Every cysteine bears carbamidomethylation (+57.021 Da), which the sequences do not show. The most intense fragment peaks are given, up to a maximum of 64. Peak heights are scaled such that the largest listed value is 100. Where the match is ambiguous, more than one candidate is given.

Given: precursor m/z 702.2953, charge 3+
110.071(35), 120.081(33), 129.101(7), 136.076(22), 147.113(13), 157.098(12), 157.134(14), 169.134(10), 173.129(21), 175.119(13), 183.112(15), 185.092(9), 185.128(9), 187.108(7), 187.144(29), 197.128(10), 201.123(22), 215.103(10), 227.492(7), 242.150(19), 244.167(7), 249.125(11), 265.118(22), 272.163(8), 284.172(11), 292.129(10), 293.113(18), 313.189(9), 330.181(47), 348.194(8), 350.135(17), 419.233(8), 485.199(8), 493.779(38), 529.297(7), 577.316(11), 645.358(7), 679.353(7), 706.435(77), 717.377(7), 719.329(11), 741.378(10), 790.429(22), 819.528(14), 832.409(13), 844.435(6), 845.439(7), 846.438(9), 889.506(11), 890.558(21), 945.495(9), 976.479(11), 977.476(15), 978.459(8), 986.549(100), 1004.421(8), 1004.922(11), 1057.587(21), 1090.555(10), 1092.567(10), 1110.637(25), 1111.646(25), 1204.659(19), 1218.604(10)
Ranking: {"PSQMEHAMETMMFTFHK with a sodium ion in place of a proton (+21.982 Da) (unlocalised)": 0.40, "something else": 0.60}
Neutral mass: 2103.864 Da
Assigned peaks: H immonium (110.071); F immonium (120.081); y_1-H2O (129.101); y_1 (147.113); a_2 (157.098); b_2 (185.092); y_2 (284.172); y_5 (679.353); y_16++ (1004.421); y_16++ isotope (1004.922)

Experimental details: The sample analysed here came from Bos taurus. The proteins had been digested by trypsin. Fragmentation by HCD; spectra measured on Q Exactive HF.